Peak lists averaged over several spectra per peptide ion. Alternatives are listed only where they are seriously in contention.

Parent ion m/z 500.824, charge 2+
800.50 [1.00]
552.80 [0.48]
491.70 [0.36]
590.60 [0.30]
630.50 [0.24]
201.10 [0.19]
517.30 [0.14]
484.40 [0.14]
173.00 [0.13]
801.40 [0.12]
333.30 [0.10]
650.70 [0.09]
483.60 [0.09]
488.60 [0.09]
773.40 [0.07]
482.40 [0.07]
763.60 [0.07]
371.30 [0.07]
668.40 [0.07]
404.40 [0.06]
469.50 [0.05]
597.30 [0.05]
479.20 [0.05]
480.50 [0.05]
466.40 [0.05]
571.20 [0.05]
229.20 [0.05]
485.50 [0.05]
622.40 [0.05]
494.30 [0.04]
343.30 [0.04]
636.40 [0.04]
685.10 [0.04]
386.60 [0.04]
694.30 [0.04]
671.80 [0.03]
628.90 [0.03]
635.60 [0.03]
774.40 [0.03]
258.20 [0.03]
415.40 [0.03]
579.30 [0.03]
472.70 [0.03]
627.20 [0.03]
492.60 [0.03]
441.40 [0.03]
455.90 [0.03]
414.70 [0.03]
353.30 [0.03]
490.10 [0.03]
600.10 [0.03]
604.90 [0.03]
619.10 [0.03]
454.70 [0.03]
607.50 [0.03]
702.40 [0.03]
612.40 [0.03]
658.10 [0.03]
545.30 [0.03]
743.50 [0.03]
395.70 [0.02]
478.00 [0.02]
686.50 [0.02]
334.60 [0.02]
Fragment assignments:
y(3)+ +SVK 333.30
y(4)+ +A 404.40
y(5)+ +I 517.30
y(6)+ +I 630.50
y(7)+ +L 743.50
y(8)+ +G 800.50
b(2)+ +TV 201.10
b(3)+ +G 258.20
b(4)+ +L 371.30
b(5)+ +I 484.40
b(6)+ +I 597.30
b(7)+ +A 668.40
y(2)-NH3+ 229.20
y(6)-H2O+ 612.40
b(4)-H2O+ 353.30
b(5)-H2O+ 466.40
a(2)+ 173.00
a(4)+ 343.30
precursor-H2O++ 491.70
b(5)+ M+1 485.50
y(8)+ M+1 801.40
Best match: TVGLIIASVK (high, 99%)
Calculated monoisotopic mass: 999.6328 Da | Explained intensity: 55% | Bonds covered: 6 of 9 | Protein match: PWWP domain-containing protein 3 (pdp3, Q09842) | Position in protein: 147-156 | Stretches of unproven order: T1-V2, S8-K10

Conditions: Biological source: Schizosaccharomyces pombe. The experiment used CID for fragmentation. Expect fragment mass errors of up to 0.5 m/z.